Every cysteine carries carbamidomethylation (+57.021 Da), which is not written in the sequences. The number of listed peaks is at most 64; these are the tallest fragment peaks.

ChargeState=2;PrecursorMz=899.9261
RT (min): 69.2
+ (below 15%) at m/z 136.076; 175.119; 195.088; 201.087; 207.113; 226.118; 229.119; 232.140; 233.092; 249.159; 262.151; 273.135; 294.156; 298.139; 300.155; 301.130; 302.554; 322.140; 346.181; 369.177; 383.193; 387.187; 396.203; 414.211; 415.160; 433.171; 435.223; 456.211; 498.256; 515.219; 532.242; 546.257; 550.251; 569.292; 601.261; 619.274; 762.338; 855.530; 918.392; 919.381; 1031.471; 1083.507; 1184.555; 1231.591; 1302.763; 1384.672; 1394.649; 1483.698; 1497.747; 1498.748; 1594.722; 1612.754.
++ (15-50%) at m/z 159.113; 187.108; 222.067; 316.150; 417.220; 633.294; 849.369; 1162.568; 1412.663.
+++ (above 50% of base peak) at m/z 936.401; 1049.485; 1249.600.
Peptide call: SVEAYSLLSSETDANGR (secure, 99%)
Molecular formula: C74H119N21O31 | Calculated monoisotopic mass: 1797.8381 Da | Share of listed intensity explained: 80% | Bond coverage: 15 of 16 | Protein: Agmatine deiminase (KK1_002990, A0A151SPM6) | Location: 254-270 | Species: Cajanus cajan | Order taken from the database: S1-V2
Marked peaks: 936.401 y9 | 1049.485 y10 | 1249.600 y12 | 849.369 y8 | 417.220 y4 | 1412.663 y13 | 1162.568 y11 | 159.113 a2 | 187.108 b2 | 316.150 b3 | 633.294 y6 | 532.242 y5 | 762.338 y7 | 136.076 immonium Y | 387.187 b4 | 369.177 b4-H2O | 1483.698 y14 | 201.087 internal-EA | 346.181 y3 | 918.392 y9-H2O | 1231.591 y12-H2O | 1031.471 y10-H2O | 1612.754 y15 | 298.139 b3-H2O | 300.155 internal-VEA | 175.119 y1 | 232.140 y2 | 919.381 y9-NH3 | 322.140 internal-AYS | 619.274 b6-H2O | 435.223 internal-AYSL | 550.251 b5 | 515.219 y5-NH3 | 1594.722 y15-H2O | 229.119 internal-VE | 1394.649 y13-H2O

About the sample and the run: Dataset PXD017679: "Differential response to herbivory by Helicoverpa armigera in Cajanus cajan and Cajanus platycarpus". The sample derives from Cajanus cajan. Proteolytic enzyme: trypsin. The mass spectrometer used for acquisition was Q Exactive HF.